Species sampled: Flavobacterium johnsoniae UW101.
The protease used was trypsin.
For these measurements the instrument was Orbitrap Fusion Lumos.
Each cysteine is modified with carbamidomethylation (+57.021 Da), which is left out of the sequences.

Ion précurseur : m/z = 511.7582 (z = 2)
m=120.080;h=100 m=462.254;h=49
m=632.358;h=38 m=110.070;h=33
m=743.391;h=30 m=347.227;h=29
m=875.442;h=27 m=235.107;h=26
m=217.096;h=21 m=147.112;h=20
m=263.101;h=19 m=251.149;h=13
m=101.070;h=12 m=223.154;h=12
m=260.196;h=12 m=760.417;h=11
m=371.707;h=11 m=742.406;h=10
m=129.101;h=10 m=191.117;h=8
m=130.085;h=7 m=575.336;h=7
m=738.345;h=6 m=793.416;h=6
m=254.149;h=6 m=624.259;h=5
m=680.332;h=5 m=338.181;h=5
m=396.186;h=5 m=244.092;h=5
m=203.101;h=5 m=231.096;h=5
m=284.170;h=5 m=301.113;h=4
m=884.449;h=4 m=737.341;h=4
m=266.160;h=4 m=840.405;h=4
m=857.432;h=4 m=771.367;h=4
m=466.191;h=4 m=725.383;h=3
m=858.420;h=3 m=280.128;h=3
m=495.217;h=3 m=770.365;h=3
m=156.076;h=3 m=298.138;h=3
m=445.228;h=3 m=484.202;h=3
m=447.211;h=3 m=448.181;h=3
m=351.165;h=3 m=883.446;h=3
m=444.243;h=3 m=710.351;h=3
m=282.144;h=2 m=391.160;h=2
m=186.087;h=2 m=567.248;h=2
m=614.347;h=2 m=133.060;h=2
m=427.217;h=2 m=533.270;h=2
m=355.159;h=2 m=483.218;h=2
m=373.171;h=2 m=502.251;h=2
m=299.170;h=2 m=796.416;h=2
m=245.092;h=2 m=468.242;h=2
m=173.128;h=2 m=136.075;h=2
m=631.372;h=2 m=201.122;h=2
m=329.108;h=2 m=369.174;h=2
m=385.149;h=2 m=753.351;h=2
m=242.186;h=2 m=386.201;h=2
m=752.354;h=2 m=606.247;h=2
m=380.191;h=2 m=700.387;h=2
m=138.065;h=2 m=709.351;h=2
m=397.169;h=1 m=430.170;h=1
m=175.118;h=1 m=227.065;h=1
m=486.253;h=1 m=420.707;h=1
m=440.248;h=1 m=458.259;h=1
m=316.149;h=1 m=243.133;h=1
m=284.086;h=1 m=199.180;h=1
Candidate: FDQGIN[Deamidated]SIK (confidence 99%)
Modified residues: deamidation on N6
Formula: C45H71N11O16
Precursor mass error: -6.0 ppm
Explained intensity: 65%
Backbone bonds with an ion: 8 of 8
Source protein: Aminopeptidase N-like protein peptidase family M1 (Fjoh_3437, A5FEB2)
Residues: 572-580
Observed mass: 1021.502 Da
Order taken from the database: none
Fragment assignments:
Q immonium	101.07
F immonium	120.08
y1-H2O	129.10
y1-NH3	130.09
y1	147.11
int SI-CO	173.13
int QG	186.09
int SI	201.12
a2	235.11
y2-H2O	242.19
int DQ	244.09
b2-H2O	245.09
y2	260.20
b2	263.10
int IN[Deamidated]S-H2O	298.14
int QGI	299.17
int DQG	301.11
int IN[Deamidated]S	316.15
y3	347.23
y7-H2O²⁺	371.71
int GIN[Deamidated]S	373.17
b3	391.16
b4-H2O	430.17
y4-H2O	444.24
y4-NH3	445.23
b4	448.18
y4	462.25
y5	575.34
y6-H2O	614.35
y6	632.36
y7-H2O	742.41
y7-NH3	743.39
y7	760.42
y8-H2O	857.43
y8-NH3	858.42
y8	875.44